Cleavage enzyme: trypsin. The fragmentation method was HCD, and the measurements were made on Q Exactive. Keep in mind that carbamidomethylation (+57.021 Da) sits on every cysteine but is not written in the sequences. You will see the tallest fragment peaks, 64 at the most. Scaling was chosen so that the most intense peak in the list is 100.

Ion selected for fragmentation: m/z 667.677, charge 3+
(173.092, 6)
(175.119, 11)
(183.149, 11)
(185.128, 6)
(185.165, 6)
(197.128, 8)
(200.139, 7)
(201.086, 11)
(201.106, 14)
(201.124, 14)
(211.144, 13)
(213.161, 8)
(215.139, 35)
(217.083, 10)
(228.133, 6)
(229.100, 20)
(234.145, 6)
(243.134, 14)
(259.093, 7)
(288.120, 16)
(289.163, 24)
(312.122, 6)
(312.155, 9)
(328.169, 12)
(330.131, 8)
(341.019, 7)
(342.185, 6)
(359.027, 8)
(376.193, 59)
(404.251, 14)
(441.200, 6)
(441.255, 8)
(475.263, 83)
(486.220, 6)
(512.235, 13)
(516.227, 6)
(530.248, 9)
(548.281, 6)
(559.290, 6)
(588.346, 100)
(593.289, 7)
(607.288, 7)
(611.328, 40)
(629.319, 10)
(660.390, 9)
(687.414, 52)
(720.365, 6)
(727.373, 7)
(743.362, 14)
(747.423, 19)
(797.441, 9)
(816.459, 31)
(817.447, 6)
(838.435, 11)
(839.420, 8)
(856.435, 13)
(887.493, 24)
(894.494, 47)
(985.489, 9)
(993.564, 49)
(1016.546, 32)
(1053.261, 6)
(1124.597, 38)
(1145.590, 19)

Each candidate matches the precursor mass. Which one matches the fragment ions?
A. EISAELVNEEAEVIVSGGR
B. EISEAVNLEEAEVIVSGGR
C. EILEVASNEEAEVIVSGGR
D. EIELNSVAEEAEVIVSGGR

Answer: B

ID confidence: very high
Marked peaks:
mz,ion
173.092,int. EA-CO
175.119,y1
185.165,int. VI-CO
200.139,int. NL-CO
201.086,int. EA
201.124,int. IS
213.161,int. VI
215.139,a2
217.083,int. SE
228.133,int. NL
243.134,b2
259.093,int. EE
288.120,int. SEA
289.163,y3
312.122,int. EEA-H2O
312.155,b3-H2O
330.131,int. EEA
376.193,y4
441.200,b4-H2O
475.263,y5
486.220,int. NLEE
512.235,b5-H2O
530.248,b5
588.346,y6
629.319,b6
687.414,y7
727.373,y14-H2O++
743.362,b7
816.459,y8
838.435,b8-H2O
839.420,b8-NH3
856.435,b8
887.493,y9
985.489,b9
1016.546,y10
1145.590,y11